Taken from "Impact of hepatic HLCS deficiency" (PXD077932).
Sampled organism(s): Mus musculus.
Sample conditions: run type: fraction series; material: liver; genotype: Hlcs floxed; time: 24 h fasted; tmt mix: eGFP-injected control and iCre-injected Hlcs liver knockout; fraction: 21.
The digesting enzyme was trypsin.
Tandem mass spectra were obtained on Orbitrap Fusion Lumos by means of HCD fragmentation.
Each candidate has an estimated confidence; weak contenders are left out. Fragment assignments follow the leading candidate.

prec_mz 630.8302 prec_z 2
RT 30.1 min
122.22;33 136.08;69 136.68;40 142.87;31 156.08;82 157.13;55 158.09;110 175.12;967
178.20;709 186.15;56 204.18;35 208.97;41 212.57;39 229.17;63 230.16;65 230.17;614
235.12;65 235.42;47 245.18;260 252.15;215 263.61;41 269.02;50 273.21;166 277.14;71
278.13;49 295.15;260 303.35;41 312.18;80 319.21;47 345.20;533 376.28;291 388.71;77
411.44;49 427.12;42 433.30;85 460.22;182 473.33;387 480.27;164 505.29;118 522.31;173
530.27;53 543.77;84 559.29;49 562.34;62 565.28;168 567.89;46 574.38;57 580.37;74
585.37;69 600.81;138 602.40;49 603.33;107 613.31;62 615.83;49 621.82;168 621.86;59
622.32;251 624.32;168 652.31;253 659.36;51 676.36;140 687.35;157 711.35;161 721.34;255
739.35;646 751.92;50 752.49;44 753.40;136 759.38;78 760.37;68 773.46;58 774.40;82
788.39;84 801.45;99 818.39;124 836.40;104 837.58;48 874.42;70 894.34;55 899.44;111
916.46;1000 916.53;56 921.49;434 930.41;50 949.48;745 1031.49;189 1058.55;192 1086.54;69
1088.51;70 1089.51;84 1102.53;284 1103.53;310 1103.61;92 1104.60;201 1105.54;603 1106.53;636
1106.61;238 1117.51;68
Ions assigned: {"Y immonium": 136.08, "y1-17": 158.09, "y1": 175.12, "cleaved tag": 230.17, "y2-17": 295.15, "y2": 312.18, "b1": 345.20, "a2": 480.27, "y4-17": 505.29, "y4": 522.31, "b8^2": 543.77, "b3": 565.28, "prec-18^2": 621.82, "prec-17^2": 622.32, "a4": 624.32, "b4": 652.31, "a5": 711.35, "b5-18": 721.34, "b5": 739.35, "y7": 753.40, "b6-18": 818.39, "b6": 836.40, "y8-17": 899.44, "y8": 916.46, "a7": 921.49, "b7": 949.48, "a8": 1058.55, "b8": 1086.54}
Putative peptide: [+229.1629]-DYGSSPLHR
Posterior probability: 99%
Competing matches: n/a
Mass error: -0.2 ppm
Explained intensity: 50%
Cleavages seen: 8 of 8
Protein: Polypyrimidine tract-binding protein 1 (Ptbp1, P17225)
Residues: 453-461
Precursor neutral mass: 1259.646 Da